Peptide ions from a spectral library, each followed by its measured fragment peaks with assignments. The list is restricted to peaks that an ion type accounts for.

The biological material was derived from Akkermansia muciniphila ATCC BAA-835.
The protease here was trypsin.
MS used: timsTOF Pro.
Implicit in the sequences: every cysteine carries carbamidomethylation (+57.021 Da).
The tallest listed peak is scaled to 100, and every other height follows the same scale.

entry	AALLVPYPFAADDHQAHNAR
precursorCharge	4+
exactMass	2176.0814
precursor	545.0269
253.092(3) internal DH
256.164(4) b3
310.212(3) internal LVP
316.164(4) internal PFA
360.196(6) y3
369.247(3) b4
451.543(4) y12 3+
468.325(4) b5
474.728(6) y8 2+
532.237(6) y9 2+
538.248(9) y14 3+
568.296(8) y5
676.809(8) y12 2+
677.309(10) y12 2+ M+1
696.352(5) y6
806.867(4) y14 2+
855.402(7) y15 2+
1205.538(39) y11
1449.660(100) y13
Estimated confidence: 99%

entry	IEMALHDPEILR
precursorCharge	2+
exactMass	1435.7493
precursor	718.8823
243.137(2) b2
271.178(1) y2-NH3
374.178(3) b3
401.284(1) y3
445.214(3) b4
532.294(5) y9 2+
558.296(3) b5
627.378(16) y5
695.344(2) b6
742.409(6) y6
810.371(6) b7
879.465(19) y7
992.549(5) y8
1194.624(10) y10
1436.753(100) p
Estimated confidence: 99%

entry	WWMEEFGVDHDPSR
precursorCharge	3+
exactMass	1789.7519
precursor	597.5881
345.169(39) a2
359.201(69) y3
363.662(19) y6 2+
413.196(12) y7 2+
441.707(20) y8 2+
570.753(15) y10-H2O 2+
576.216(20) internal WMEE
579.763(31) y10 2+
611.288(29) y5
635.276(14) y11-H2O 2+
644.284(34) y11 2+
709.279(60) y6-NH3
709.800(100) y12 2+
726.312(46) y6
802.843(23) y13 2+
825.384(13) y7
1029.477(48) y9
1158.513(72) y10
1287.554(65) y11
1604.672(57) y13
Estimated confidence: 99%